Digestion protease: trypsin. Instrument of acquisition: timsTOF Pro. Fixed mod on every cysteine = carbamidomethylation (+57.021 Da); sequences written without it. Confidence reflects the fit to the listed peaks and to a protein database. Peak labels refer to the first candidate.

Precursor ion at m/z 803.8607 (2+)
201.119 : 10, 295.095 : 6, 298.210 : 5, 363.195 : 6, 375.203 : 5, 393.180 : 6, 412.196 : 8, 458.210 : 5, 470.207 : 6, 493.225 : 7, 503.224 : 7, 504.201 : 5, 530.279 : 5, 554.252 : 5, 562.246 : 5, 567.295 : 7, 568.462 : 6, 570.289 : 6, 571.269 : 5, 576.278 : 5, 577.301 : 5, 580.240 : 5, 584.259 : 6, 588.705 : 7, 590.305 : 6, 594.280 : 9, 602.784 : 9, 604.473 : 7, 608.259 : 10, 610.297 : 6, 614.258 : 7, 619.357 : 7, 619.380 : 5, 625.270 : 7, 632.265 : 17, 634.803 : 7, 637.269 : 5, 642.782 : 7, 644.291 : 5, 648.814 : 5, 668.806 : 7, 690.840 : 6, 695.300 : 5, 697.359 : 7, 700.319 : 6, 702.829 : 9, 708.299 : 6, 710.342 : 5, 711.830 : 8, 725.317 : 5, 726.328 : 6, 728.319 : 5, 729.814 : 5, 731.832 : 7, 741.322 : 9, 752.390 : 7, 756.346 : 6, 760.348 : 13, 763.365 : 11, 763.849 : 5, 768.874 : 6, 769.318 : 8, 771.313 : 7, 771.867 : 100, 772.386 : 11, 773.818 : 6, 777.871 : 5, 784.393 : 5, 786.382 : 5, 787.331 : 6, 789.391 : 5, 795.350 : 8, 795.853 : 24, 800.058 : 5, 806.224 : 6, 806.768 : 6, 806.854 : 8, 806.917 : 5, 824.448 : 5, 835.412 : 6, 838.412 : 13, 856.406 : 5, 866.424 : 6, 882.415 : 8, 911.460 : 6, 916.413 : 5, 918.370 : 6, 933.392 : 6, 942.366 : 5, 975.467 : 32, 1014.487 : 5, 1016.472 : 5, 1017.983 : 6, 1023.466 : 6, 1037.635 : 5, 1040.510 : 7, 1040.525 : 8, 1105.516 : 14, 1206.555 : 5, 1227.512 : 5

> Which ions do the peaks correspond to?
y5 594.280, y6 +M 725.317, y7 +L 838.412, y8 +H 975.467, y12²⁺ 731.832, y13²⁺ +G 760.348, b5 503.224, b6 +E 632.265, b7 +H 769.318, b8 +L 882.415, y3-H2O 375.203, y5-H2O 576.278, y6-NH3 708.299, y9-CH4SO 1040.510, b6-H2O 614.258, precursor-CH4SO²⁺ 771.867, precursor-NH3²⁺ 795.350

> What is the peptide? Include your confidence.
  SGQMVEHLMNSVM[Oxidation]K: high, 90%
  SGQMVEHLM[Oxidation]NSVMK: very low, 5%

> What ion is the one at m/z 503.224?
m/z 503.224 corresponds to b5, i.e. the first 5 residues (SGQMV), charge 1+.

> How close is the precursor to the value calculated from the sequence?
We calculate m/z 803.8729, so the error is -15.2 ppm.

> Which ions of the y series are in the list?
y5, y6, y7, y8, y12 and y13.